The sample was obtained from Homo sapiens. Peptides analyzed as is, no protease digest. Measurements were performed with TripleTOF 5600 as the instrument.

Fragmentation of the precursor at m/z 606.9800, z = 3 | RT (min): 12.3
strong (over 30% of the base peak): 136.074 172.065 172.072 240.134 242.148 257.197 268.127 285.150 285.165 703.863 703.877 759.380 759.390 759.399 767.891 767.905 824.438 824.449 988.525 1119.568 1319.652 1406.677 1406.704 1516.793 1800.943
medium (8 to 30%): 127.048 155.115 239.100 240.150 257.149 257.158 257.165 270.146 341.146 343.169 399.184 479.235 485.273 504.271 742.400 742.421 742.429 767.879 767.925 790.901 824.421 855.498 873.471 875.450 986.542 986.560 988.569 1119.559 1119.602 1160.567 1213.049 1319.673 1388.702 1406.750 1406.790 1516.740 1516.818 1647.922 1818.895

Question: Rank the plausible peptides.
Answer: GNIQSTVMLDKQKELD 99%

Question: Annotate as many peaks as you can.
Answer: 703.863 [y12^2]; 172.072 [b2]; 767.891 [y13^2]; 1406.704 [y12]; 285.150 [b3]; 1516.793 [y13-H2O]; 988.525 [y8]; 1119.568 [y9]; 824.438 [y14^2]; 268.127 [b3-NH3]; 759.380 [y13-NH3^2]; 875.450 [y7]; 1319.673 [y11]; 742.400 [y6-H2O]; 504.271 [y4]; 1388.702 [y12-H2O]; 257.158 [a3]; 485.273 [int. LDKQ]

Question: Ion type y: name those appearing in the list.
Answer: y4, y7, y8, y9, y11, y12, y13 and y14.

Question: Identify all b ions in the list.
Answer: b2 and b3.